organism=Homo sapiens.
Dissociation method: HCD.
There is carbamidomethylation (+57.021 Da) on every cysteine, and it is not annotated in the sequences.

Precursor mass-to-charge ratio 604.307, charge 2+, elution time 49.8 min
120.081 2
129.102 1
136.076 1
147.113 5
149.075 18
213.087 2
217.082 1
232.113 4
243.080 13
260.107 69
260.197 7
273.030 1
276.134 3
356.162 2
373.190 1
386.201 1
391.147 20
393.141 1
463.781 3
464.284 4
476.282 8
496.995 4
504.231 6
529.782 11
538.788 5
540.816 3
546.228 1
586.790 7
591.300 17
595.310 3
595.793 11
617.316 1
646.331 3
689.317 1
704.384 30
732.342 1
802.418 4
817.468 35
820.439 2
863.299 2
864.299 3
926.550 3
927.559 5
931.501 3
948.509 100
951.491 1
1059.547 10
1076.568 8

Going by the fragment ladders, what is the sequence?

The 2+ precursor ion, m/z 604.307, has neutral mass 1206.599 Da.

Starting from water plus a proton (19.018), the y series reads from the C-terminus:
y1 147.113: +128.095 = K
y2 260.197: +113.084 = L/I
y? 591.300: +331.103 = a stretch of undetermined residues
y? 704.384: +113.084 = L/I
y? 817.468: +113.084 = L/I
y? 948.509: +131.041 = M
y? 1076.568: +128.059 = Q
The whole peptide (MH+) lies 131.04 above the last y ion, matching M

b series (read from the N-terminus; start 1.007, a proton):
b2 260.107: +259.100 = perhaps C(+57.02) + V, or M + Q (order unknown)
b3 391.147: +131.040 = M
b4 504.231: +113.084 = L/I
b5 617.316: +113.085 = L/I
b6 732.342: +115.026 = D

Given the precursor mass, the b ion at 732.342 and the y ion at 260.197 break bonds that are 216.08 apart: perhaps D + T, or E + S (order unknown)

The steps fix MQMLLD<gap 216.08>LK, where a mass stands for residues that they leave open. Mass does not tell L from I, so L stands for either.

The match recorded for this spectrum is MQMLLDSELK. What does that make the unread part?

216.08 = SE (calculated 216.075)
Total: 1206.599 Da calculated, 1206.599 Da from the precursor.

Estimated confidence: confident
Fragment assignments: y1-H2O at 129.102, y1 at 147.113, int(SE) at 217.082, a2 at 232.113, b2-NH3 at 243.080, b2 at 260.107, y2 at 260.197, int(QML) at 373.190, b3 at 391.147, b4 at 504.231, y9-H2O++ at 529.782, y9++ at 538.788, y5 at 591.300, precursor-NH3++ at 595.793, b5 at 617.316, y6 at 704.384, b6 at 732.342, y7 at 817.468, y8 at 948.509, y9-NH3 at 1059.547, y9 at 1076.568